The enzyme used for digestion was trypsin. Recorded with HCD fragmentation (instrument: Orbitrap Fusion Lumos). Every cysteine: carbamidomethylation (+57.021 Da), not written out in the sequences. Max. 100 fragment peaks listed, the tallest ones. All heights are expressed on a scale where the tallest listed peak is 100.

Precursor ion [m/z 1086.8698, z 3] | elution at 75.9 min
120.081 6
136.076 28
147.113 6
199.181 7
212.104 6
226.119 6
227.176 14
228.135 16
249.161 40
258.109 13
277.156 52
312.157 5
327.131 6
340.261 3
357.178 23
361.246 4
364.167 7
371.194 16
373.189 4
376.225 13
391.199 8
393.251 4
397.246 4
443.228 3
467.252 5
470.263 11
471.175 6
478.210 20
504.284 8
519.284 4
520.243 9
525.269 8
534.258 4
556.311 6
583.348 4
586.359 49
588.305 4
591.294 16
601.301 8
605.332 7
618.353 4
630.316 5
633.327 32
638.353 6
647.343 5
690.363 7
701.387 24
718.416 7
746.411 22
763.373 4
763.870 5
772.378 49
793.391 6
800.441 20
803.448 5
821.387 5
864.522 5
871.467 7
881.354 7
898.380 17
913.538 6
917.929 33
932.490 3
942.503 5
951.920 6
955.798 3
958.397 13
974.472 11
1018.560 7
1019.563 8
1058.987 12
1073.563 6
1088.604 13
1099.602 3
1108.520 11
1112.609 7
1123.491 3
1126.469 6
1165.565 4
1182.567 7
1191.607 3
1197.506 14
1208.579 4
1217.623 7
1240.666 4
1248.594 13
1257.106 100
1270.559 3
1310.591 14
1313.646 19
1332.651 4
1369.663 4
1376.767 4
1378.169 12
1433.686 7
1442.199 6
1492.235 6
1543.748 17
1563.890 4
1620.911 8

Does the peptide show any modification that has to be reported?
Negative.

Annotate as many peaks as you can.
{"y22²⁺": 1257.106, "b2": 277.156, "a2": 249.161, "b5": 633.327, "immonium Y": 136.076, "int(VQE)": 357.178, "b6": 746.411, "y4": 478.210, "y23²⁺": 1313.646, "int(VQ)": 228.135, "int(QEL)": 371.194, "y5": 591.294, "int(QE)": 258.109, "y22-NH3²⁺": 1248.594, "b3": 376.225, "y24²⁺": 1378.169, "y18²⁺": 1058.987, "int(VQEL)": 470.263, "y19²⁺": 1108.520, "int(YVQE)": 520.243, "b4": 504.284, "int(YVQ)": 391.199, "y3": 364.167, "a6": 718.416, "y25-NH3²⁺": 1433.686, "y6": 690.363, "a5": 605.332, "y25²⁺": 1442.199, "y16²⁺": 951.920, "y1": 147.113, "y7": 803.448, "int(PSLV)": 397.246, "y21²⁺": 1208.579, "y24-NH3²⁺": 1369.663, "y8": 932.490}

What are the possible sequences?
{"LYVQELPSLVTLACNDNHMQELVINGCK": 0.99}

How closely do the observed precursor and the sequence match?
The calculated m/z comes out at 1086.8700, for an error of -0.2 ppm.

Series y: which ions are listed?
y1, y3, y4, y5, y6, y7, y8, y16, y18, y19, y21, y22, y23, y24 and y25.

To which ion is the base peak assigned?
m/z 1257.106 is y22²⁺: the last 22 residues (PSLVTLACNDNHMQELVINGCK), charge 2+.

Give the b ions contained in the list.
b2, b3, b4, b5 and b6.